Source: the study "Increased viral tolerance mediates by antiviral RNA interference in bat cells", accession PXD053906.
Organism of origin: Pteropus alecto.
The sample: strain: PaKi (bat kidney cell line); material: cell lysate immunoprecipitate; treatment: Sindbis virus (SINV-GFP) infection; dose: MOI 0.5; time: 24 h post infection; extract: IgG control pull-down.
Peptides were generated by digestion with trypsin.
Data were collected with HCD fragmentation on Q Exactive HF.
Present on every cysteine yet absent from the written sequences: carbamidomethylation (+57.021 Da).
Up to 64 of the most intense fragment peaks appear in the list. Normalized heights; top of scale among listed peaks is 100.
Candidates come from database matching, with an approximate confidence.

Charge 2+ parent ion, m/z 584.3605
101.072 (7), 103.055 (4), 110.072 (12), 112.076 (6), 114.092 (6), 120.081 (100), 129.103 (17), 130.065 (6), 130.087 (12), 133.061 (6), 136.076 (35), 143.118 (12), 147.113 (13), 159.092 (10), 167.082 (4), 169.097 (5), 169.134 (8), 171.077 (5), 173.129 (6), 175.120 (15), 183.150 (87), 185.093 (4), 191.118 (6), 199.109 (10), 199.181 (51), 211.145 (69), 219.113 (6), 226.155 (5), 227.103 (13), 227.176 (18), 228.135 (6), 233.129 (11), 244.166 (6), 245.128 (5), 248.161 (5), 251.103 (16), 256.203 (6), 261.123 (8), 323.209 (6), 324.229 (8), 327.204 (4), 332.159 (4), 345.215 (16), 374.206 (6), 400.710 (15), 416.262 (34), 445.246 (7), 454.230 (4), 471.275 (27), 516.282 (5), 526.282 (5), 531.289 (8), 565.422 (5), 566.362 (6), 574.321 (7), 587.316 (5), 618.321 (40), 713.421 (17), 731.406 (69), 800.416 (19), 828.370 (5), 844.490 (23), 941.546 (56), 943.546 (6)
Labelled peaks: y1 +R 175.120 | y4 +AGL 416.262 | y5 +D 531.289 | y6 +S 618.321 | y7 +I 731.406 | y8 +L 844.490 | y9 +P 941.546 | y9^2 471.275 | b2 +II 227.176 | b3 +P 324.229 | a2 199.181
Top hit: IIPLISDAGLR
Posterior probability: 0.99
PTMs: none
Molecular formula: C53H94N14O15
Explained intensity: 34%
Bond coverage: 7 of 10
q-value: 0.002
Source protein: LETM1 domain-containing protein 1 (PAL_GLEAN10005130, L5L6Y7)
Species: Pteropus alecto